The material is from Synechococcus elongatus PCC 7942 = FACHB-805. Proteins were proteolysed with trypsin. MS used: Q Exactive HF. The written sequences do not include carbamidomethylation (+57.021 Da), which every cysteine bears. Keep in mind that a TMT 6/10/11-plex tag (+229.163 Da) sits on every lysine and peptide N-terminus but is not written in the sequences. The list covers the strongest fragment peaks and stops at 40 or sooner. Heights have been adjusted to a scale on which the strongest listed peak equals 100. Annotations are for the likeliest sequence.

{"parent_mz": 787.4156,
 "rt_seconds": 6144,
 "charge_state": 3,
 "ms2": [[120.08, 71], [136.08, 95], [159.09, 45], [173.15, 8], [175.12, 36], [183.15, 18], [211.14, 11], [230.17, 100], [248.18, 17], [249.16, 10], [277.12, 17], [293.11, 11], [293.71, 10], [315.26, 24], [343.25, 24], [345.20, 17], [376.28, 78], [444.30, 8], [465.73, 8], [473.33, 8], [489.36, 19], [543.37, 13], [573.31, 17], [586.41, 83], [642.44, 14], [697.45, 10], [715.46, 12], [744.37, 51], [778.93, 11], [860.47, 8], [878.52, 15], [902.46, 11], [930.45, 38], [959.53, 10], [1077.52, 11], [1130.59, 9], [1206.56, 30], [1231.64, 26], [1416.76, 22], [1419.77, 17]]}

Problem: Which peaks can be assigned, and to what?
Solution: 120.08 -> imm. F; 136.08 -> imm. Y; 159.09 -> imm. W; 183.15 -> int. PI-CO; 211.14 -> int. PI; 230.17 -> intact tag; 277.12 -> int. FE; 293.11 -> int. EY; 293.71 -> y3++; 345.20 -> b1+; 376.28 -> y1+; 489.36 -> y2+; 573.31 -> b3+; 586.41 -> y3+; 697.45 -> y4-H2O+; 715.46 -> y4+; 744.37 -> b5+; 878.52 -> y5+; 902.46 -> a6+; 930.45 -> b6+; 1077.52 -> b7+; 1206.56 -> b8+

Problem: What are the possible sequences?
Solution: DLDGNWFEYLYEPIK
Est. probability: 99%
Lower-ranked matches: -
Likely also present: ITGNASSIVANAAR, charge 2, m/z 787.45; its peaks: 175.12 -> y1+; 444.30 -> b2+; 860.47 -> b7+; 959.53 -> y10+; 1130.59 -> y12+; 1231.64 -> y13+